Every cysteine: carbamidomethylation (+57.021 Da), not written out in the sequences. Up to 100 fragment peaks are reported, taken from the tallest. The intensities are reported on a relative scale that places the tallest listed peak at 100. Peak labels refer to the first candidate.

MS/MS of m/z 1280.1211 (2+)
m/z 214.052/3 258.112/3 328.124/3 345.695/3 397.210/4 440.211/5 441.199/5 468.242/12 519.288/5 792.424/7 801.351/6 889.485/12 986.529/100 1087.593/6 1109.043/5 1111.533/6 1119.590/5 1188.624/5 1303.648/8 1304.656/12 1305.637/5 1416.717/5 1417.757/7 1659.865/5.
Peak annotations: 397.21 y3+ +YSK; 468.24 y4+ +A; 792.42 y7+ +PQV; 889.49 y8+ +P; 986.53 y9+ +P; 1087.59 y10+ +T; 1188.62 y11+ +T; 1303.65 y12+ +D; 1416.72 y13+ +I; 441.20 b4+; 801.35 b7+ +LSC; 1304.66 y12+ iso1
Peptide call: EDVPLSCVNEIDTTPPPQVAYSK, firm, 99%
PTMs: only the fixed ones | Elemental formula: C111H175N27O40S | Calculated monoisotopic mass: 2558.2210 Da | Intensity explained: 77% | Protein: Histone-lysine N-methyltransferase SETDB1 (SETDB1, Q15047) | Location: 687-709 | Organism: Homo sapiens | Order not shown by the fragments: E1-P4, L5-C7, V8-E10, P17-V19, Y21-K23

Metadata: Sampled organism(s): Homo sapiens. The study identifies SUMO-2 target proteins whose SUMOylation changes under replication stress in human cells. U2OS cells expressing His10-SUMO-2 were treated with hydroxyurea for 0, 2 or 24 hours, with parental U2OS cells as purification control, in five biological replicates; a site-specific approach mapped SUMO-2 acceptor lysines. The sample: strain: U2OS; treatment: untreated; time: 0 h; extract: His10-SUMO-2 conjugate purification (denaturing). The digesting enzyme was trypsin. Fragmentation used: HCD.